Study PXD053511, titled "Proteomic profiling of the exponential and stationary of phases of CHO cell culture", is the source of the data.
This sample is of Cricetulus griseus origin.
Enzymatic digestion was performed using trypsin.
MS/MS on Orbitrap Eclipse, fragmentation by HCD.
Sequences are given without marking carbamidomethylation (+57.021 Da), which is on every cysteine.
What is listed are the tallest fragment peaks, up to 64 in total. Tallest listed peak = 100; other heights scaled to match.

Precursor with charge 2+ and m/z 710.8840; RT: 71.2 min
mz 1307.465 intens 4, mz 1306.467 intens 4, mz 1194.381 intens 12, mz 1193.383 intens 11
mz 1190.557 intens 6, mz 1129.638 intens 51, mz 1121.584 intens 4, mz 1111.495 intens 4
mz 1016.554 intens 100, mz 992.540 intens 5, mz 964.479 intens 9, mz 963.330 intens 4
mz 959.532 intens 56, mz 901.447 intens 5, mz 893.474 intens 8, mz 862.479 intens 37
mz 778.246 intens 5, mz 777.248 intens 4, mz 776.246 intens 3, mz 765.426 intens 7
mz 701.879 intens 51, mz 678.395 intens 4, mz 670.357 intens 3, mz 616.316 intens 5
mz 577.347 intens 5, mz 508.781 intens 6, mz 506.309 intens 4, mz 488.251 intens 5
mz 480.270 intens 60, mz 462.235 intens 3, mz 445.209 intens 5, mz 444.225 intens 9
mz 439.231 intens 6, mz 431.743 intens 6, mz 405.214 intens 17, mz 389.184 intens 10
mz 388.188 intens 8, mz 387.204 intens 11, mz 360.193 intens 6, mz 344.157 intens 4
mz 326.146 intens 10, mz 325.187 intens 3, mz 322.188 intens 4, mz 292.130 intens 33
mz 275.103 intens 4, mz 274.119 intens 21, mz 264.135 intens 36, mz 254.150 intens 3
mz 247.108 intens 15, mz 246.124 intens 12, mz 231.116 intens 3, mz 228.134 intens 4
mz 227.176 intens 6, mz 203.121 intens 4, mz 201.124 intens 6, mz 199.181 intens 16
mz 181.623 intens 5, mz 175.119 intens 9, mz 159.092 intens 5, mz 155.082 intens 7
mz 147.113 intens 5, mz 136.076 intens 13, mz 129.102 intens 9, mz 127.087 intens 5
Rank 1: QYIGPPSTAAIFR
Match probability: 99%
Modified residues: none; Formula: C66H101N17O18; Calculated monoisotopic mass: 1419.7510 Da; Precursor error: +1.7 ppm; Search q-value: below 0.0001; Observed mass: 1419.753 Da
Identified fragments:
1016.55 → y10
480.27 → y9(2+)
959.53 → y9
701.88 → prec-H2O(2+)
1129.64 → y11
862.48 → y8
264.14 → a2
292.13 → b2
274.12 → b2-H2O
405.21 → b3
136.08 → immonium Y
387.20 → b3-H2O
175.12 → y1
444.23 → b4-H2O
388.19 → b3-NH3
155.08 → GP internal
765.43 → y7
431.74 → y8(2+)
508.78 → y10(2+)
445.21 → b4-NH3
577.35 → y5
127.09 → GP-CO internal
678.40 → y6
275.10 → b2-NH3
506.31 → y4
322.19 → y2
462.24 → b4